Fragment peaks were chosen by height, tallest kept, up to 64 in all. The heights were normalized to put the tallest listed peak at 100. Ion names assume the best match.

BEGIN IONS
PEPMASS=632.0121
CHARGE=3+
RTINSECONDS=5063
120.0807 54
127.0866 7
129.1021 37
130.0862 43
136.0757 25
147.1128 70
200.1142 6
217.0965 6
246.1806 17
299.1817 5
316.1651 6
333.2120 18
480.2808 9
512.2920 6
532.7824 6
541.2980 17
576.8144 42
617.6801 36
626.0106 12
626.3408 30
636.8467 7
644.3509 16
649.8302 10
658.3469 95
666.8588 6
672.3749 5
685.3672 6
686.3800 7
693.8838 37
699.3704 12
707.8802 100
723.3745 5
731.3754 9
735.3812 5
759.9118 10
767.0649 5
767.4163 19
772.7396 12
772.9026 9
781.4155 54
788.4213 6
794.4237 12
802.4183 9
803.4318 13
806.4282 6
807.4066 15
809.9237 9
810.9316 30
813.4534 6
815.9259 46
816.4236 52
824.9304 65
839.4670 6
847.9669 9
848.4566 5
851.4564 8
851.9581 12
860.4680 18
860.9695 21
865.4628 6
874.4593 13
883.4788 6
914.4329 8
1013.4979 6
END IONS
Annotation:
m/z 147.1128: y1
m/z 246.1806: y2
m/z 333.2120: y3
m/z 480.2808: y4
m/z 813.4534: y7
m/z 847.9669: y15++
m/z 200.1142: b1
m/z 299.1817: b2
m/z 839.4670: b7
m/z 541.2980: b9++
m/z 576.8144: b10++
m/z 658.3469: b11++
m/z 707.8802: b12++
m/z 781.4155: b13++
m/z 824.9304: b14++
m/z 874.4593: b15++
m/z 129.1021: y1-H2O
m/z 130.0862: y1-NH3
m/z 532.7824: b9-NH3++
m/z 649.8302: b11-NH3++
m/z 699.3704: b12-NH3++
m/z 772.9026: b13-NH3++
m/z 815.9259: b14-H2O++
m/z 816.4236: b14-NH3++
m/z 865.4628: b15-H2O++
m/z 626.0106: precursor-H2O+++
m/z 626.3408: precursor-NH3+++
m/z 512.2920: int. RNQL
m/z 120.0807: imm(F)
m/z 136.0757: imm(Y)
Match: [+43.0058]-RVAARNQLEAYVFSVK
Conf.: 85%
Also possible: other - 15%
Mods: carbamylation on the N-terminus | Chemical formula: C84H136N26O24 | Mass error: -4.0 ppm | Bond coverage: 10 of 15 | Precursor neutral mass: 1893.014 Da

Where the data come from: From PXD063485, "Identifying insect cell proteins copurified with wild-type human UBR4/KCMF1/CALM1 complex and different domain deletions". The sample comes from Trichoplusia ni. The sample: strain: High Five cells; material: purified recombinant human UBR4/KCMF1/CALM1 complex with copurified insect proteins; extract: HisTrap affinity and size-exclusion purification. Digestion enzyme: trypsin. Acquisition details: instrument Orbitrap Exploris 480, fragmentation HCD.